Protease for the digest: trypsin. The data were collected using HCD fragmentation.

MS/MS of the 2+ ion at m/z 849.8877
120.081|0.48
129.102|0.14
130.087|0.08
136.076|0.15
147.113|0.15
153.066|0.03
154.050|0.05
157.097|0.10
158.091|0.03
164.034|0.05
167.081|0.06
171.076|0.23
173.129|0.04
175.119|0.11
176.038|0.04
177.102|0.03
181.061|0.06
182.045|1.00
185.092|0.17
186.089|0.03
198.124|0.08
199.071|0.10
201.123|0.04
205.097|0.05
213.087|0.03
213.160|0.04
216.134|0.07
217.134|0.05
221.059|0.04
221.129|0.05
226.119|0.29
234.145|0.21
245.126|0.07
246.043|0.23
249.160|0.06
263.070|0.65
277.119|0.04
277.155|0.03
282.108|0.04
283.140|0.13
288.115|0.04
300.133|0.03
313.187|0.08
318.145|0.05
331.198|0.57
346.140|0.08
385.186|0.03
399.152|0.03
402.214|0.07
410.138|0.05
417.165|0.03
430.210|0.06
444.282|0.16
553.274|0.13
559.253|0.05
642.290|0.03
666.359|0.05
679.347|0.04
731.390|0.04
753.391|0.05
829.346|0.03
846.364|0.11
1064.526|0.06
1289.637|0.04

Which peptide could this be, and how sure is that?
#1 DM[+15.9949]FPQGFETADLPSK | 0.99

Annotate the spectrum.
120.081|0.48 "imm F"
129.102|0.14 "y1-H2O"
130.087|0.08 "y1-NH3"
136.076|0.15 "?"
147.113|0.15 "y1"
153.066|0.03 "?"
154.050|0.05 "?"
157.097|0.10 "?"
158.091|0.03 "?"
164.034|0.05 "?"
167.081|0.06 "?"
171.076|0.23 "?"
173.129|0.04 "?"
175.119|0.11 "?"
176.038|0.04 "?"
177.102|0.03 "?"
181.061|0.06 "?"
182.045|1.00 "?"
185.092|0.17 "?"
186.089|0.03 "?"
198.124|0.08 "?"
199.071|0.10 "b2-CH4SO"
201.123|0.04 "?"
205.097|0.05 "?"
213.087|0.03 "?"
213.160|0.04 "?"
216.134|0.07 "y2-H2O"
217.134|0.05 "?"
221.059|0.04 "?"
221.129|0.05 "?"
226.119|0.29 "?"
234.145|0.21 "y2"
245.126|0.07 "?"
246.043|0.23 "?"
249.160|0.06 "?"
263.070|0.65 "b2"
277.119|0.04 "?"
277.155|0.03 "?"
282.108|0.04 "?"
283.140|0.13 "internal PQG"
288.115|0.04 "?"
300.133|0.03 "?"
313.187|0.08 "y3-H2O"
318.145|0.05 "?"
331.198|0.57 "y3"
346.140|0.08 "b3-CH4SO"
385.186|0.03 "?"
399.152|0.03 "?"
402.214|0.07 "?"
410.138|0.05 "b3"
417.165|0.03 "internal ETAD"
430.210|0.06 "internal FPQG"
444.282|0.16 "y4"
553.274|0.13 "?"
559.253|0.05 "internal PQGFE"
642.290|0.03 "?"
666.359|0.05 "?"
679.347|0.04 "?"
731.390|0.04 "y7"
753.391|0.05 "?"
829.346|0.03 "?"
846.364|0.11 "?"
1064.526|0.06 "y10"
1289.637|0.04 "y12"